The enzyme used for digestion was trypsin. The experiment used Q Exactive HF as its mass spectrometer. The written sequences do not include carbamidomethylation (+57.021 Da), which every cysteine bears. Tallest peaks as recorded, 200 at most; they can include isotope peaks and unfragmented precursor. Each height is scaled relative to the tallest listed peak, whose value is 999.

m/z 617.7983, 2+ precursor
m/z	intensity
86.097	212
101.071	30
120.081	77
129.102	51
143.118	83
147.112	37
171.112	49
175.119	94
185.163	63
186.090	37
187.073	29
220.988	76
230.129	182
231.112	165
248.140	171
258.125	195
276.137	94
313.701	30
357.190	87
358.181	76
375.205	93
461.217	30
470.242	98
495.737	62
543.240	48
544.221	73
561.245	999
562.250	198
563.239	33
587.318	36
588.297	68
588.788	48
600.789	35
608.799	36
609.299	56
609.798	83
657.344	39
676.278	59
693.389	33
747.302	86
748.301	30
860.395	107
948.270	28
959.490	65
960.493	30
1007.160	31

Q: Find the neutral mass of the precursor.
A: Result 1233.582 Da; calc: (m/z − 1.00728) × 2.

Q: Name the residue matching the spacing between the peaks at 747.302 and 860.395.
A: Subtraction gives 113.093, which matches the residue mass of leucine or isoleucine (L/I) (113.084).

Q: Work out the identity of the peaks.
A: 175.12: y1, 561.25: y4, 676.28: y5, 747.30: y6, 860.40: y7, 276.14: b2, 375.21: b3, 543.24: y4-H2O, 544.22: y4-NH3, 258.13: b2-H2O, 357.19: b3-H2O, 358.18: b3-NH3, 101.07: a1, 248.14: a2, 608.80: p-H2O(2+), 187.07: int. AD, 86.10: immonium L/I, 120.08: immonium F, 562.25: y4 M+1, 748.30: y6 M+1

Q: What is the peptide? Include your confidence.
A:
1) QFVIADPCER, 99%